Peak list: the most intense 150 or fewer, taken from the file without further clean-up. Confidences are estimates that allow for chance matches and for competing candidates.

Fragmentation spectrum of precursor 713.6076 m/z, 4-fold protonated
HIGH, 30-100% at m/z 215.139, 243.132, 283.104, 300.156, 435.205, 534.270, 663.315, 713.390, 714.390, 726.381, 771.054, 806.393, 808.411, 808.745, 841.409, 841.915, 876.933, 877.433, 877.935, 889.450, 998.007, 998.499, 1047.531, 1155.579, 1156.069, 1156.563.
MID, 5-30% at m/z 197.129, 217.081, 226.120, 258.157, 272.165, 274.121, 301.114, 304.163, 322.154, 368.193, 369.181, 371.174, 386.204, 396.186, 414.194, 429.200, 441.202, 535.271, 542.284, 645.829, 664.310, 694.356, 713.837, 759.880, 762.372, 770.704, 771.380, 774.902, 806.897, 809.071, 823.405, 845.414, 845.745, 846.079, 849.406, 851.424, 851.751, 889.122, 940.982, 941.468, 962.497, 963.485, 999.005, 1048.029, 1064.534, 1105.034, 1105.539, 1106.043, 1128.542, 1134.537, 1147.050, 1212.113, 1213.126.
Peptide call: GELEITDVNKAYLDRGDLSVEVMER - secure, 99%
Mods: none | Calculated mass: 2850.4069 Da | Precursor mass error: -2.0 ppm | Backbone bonds with an ion: 20 of 24 | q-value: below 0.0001 | Source protein: Glucose-1-phosphate thymidylyltransferase (rmlA, P95778) | Protein's organism: Streptococcus mutans | Neutral mass: 2850.401 Da
Fragment annotation: internal IT-H2O (197.129); internal IT (215.139); internal TD (217.081); internal EL (243.132); a3 (272.165); b3 (300.156); y2 (304.163); b4 (429.200); y3 (435.205); y4 (534.270); y4 iso1 (535.271); b5 (542.284); y11(2+) (645.829); y5 (663.315); y13(2+) (759.880); y6 (762.372); y20(3+) (770.704); y21(3+) (808.411); y21(3+) iso1 (808.745); y14(2+) (841.409); y14(2+) iso1 (841.915); y7 (849.406); y22(3+) (851.424); y22(3+) iso1 (851.751); y15(2+) (876.933); y15(2+) iso1 (877.433); y15(2+) iso2 (877.935); y23(3+) (889.122); y23(3+) iso1 (889.450); y16(2+) (940.982); y8 (962.497); y17(2+) (998.007); y18(2+) (1047.531); y18(2+) iso1 (1048.029); y19(2+) (1105.034); y19(2+) iso1 (1105.539); y19(2+) iso2 (1106.043); y10 (1134.537); y20-NH3(2+) (1147.050); y20(2+) (1155.579); y21(2+) (1212.113)

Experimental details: Sample: Streptococcus mutans serotype C. Streptococcus mutans wild type and deletion mutants of sortase A and the 4'-phosphopantetheinyl transferase Sfp were compared. These runs are the proteomes of cytoplasmic membrane preparations from each strain. The design tests how the gene deletions change the membrane proteome. Experimental condition: material: cytoplasmic membrane; medium: Terleckyj defined medium; genotype: srtA deletion. For digestion, trypsin was used. Instrument | Q Exactive HF.